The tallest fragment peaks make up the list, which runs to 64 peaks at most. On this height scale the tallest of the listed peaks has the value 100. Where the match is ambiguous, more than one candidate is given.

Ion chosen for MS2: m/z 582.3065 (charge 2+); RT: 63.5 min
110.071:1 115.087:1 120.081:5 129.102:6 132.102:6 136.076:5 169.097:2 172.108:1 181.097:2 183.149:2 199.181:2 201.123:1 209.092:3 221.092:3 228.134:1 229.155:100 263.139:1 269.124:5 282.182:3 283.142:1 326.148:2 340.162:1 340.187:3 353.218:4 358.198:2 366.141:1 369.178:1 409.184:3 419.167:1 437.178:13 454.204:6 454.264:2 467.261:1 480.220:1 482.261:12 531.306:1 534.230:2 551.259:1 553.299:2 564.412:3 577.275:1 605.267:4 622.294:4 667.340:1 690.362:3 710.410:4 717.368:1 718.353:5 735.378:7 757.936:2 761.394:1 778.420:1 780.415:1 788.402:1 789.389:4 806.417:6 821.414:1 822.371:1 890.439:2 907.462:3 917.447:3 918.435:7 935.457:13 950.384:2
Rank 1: AGGPGNPALAEPL
Chance of being right: 0.99
Could also be: none in contention
Mods: none | Formula: C51H82N14O17 | Calculated monoisotopic mass: 1162.5982 Da
Fragment assignments:
110.071 1 ?
115.087 1 ?
120.081 5 ?
129.102 6 ?
132.102 6 y1
136.076 5 ?
169.097 2 internal PA
172.108 1 ?
181.097 2 ?
183.149 2 ?
199.181 2 ?
201.123 1 ?
209.092 3 ?
221.092 3 ?
228.134 1 ?
229.155 100 y2
263.139 1 ?
269.124 5 internal PGN
282.182 3 internal PAL
283.142 1 b4
326.148 2 internal GPGN
340.162 1 b5
340.187 3 y3-H2O
353.218 4 internal PALA
358.198 2 y3
366.141 1 ?
369.178 1 ?
409.184 3 ?
419.167 1 ?
437.178 13 b6-NH3
454.204 6 b6
454.264 2 ?
467.261 1 ?
480.220 1 ?
482.261 12 internal PALAE
531.306 1 ?
534.230 2 b7-NH3
551.259 1 b7
553.299 2 ?
564.412 3 ?
577.275 1 ?
605.267 4 b8-NH3
622.294 4 b8
667.340 1 ?
690.362 3 ?
710.410 4 y7
717.368 1 b9-H2O
718.353 5 b9-NH3
735.378 7 b9
757.936 2 ?
761.394 1 ?
778.420 1 a10
780.415 1 ?
788.402 1 b10-H2O
789.389 4 b10-NH3
806.417 6 b10
821.414 1 ?
822.371 1 ?
890.439 2 ?
907.462 3 a11
917.447 3 b11-H2O
918.435 7 b11-NH3
935.457 13 b11
950.384 2 ?

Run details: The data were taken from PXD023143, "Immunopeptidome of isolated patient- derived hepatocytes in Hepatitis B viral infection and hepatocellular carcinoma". The origin of the sample is Homo sapiens. The sample: extract: HLA-I bound peptides (immunoprecipitation). No protease step here; the peptides were measured undigested. Fragmentation was carried out by HCD, with Orbitrap Fusion Lumos as the instrument.